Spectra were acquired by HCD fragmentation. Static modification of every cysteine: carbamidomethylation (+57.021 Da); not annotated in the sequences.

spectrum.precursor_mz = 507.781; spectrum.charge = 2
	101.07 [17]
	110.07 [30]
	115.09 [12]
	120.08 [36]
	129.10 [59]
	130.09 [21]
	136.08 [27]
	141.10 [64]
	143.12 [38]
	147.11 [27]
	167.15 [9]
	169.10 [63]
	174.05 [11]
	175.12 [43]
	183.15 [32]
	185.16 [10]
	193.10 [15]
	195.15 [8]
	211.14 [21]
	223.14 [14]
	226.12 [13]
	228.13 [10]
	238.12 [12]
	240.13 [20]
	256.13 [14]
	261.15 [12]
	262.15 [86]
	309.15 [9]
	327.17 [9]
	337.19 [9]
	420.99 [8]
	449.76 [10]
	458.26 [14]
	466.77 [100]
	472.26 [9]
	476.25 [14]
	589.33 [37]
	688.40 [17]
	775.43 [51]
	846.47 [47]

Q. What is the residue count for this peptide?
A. It contains 10 residues.

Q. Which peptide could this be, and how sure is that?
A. APASVLVDSR [firm]

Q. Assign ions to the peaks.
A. 141.10 a(2), 169.10 b(2), 175.12 y(1), 238.12 PAS-H2O internal, 240.13 b(3), 256.13 PAS internal, 262.15 y(2), 309.15 b(4)-H2O, 327.17 b(4), 472.26 y(9)^2, 476.25 y(4), 589.33 y(5), 688.40 y(6), 775.43 y(7), 846.47 y(8)

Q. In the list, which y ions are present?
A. y1, y2, y4, y5, y6, y7, y8 and y9.